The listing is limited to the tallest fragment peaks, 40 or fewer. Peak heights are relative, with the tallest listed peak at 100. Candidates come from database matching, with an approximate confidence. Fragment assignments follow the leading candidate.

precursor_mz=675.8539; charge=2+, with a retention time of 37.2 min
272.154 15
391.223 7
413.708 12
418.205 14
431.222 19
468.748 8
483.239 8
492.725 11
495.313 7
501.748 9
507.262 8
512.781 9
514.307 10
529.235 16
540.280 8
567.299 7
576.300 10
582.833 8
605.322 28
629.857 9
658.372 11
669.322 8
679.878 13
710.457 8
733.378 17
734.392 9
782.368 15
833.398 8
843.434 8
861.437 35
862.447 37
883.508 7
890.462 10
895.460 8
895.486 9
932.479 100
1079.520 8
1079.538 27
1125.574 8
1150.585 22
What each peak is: 272.154 b3, 418.205 int AFAQ, 431.222 y7++, 540.280 y9++, 605.322 y5, 733.378 y6, 843.434 y7-H2O, 861.437 y7, 862.447 y7 13C, 932.479 y8, 1079.538 y9, 1150.585 y10
Assignment: SIAFAQQTELSR, 99%
Modifications: none
Elemental formula: C58H95N17O20
Mass error: -0.5 ppm
Share of listed intensity explained: 56%
Cleavages seen: 6 of 11
From protein: A-kinase anchor protein 9 (AKAP9, Q99996)
Location: 1452-1463
Neutral mass: 1349.693 Da

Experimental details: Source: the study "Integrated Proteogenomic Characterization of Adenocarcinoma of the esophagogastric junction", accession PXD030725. The sample was prepared from Homo sapiens. Conditions of this sample: material: esophagogastric junction tissue. Cleavage enzyme: trypsin. Run on autoflex.